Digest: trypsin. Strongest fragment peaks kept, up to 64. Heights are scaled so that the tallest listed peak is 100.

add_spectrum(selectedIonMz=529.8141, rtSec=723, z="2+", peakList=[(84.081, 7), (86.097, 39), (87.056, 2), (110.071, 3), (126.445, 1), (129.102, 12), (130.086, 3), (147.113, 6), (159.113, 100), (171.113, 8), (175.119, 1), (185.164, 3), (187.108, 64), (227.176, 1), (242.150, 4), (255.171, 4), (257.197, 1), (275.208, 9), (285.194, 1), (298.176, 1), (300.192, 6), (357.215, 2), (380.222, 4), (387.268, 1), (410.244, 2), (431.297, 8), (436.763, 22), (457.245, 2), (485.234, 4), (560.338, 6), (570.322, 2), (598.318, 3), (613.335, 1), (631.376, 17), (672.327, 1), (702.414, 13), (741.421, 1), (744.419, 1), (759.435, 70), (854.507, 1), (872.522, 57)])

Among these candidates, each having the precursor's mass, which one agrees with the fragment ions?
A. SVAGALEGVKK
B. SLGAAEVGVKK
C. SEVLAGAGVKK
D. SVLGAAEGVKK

Answer: D
Ion types: b and y; matched: 7 for A, 3 for B, 3 for C and 13 for D.

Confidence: 99%
Annotated peaks: y1 (147.113) | y2 (275.208) | y4 (431.297) | y5 (560.338) | y6 (631.376) | y7 (702.414) | y8 (759.435) | y8^2 (380.222) | y9 (872.522) | y9^2 (436.763) | b2 (187.108) | b3 (300.192) | b4 (357.215) | y1-H2O (129.102) | y1-NH3 (130.086) | y2-H2O (257.197) | y8-H2O (741.421) | y9-H2O (854.507) | b5-H2O (410.244) | a2 (159.113) | int(LG) (171.113) | int(LGA) (242.150) | int(GVK) (285.194) | immonium K-NH3 (84.081) | immonium L/I (86.097)